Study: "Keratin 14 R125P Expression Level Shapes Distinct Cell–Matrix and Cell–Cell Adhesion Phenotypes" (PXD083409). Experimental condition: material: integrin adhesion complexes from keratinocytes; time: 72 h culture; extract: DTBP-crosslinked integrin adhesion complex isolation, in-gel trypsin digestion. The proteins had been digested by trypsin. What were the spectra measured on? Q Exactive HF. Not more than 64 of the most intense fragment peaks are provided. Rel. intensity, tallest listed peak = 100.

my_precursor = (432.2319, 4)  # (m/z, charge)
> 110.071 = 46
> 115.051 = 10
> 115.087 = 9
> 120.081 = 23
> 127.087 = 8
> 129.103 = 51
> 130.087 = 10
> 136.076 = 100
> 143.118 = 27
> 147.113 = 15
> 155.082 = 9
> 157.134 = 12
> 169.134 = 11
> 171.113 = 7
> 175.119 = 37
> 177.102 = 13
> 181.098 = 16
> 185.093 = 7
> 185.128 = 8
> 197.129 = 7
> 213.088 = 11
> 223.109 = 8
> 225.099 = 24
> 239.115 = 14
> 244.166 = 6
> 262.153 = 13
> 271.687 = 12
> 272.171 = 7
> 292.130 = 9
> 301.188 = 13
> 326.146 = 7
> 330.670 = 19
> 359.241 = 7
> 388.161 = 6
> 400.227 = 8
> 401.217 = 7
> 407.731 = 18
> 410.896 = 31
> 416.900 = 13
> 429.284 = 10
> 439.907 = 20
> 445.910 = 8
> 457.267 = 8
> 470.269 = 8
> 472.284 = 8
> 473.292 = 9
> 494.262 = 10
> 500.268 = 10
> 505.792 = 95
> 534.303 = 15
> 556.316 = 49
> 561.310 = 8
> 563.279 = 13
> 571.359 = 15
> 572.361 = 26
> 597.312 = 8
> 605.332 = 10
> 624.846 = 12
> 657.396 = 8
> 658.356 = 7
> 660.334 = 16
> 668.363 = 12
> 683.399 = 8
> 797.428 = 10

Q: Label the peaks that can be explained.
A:
imm H 110.071
b2 115.051
imm Y 136.076
int(GI-CO) 143.118
int(PV-CO) 169.134
int(GI) 171.113
y1 175.119
int(PV) 197.129
int(SH) 225.099
int(HT) 239.115
int(SHT) 326.146
int(YSH) 388.161
y3 401.217
y7++ 407.731
y11+++ 416.900
y12+++ 445.910
y8++ 457.267
y13+++ 500.268
y9++ 505.792
y10++ 556.316
y5-NH3 597.312
y11++ 624.846
y12++ 668.363
y7-NH3 797.428

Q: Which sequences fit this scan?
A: GGIYSHTPVSLGRPER
Conf.: almost certain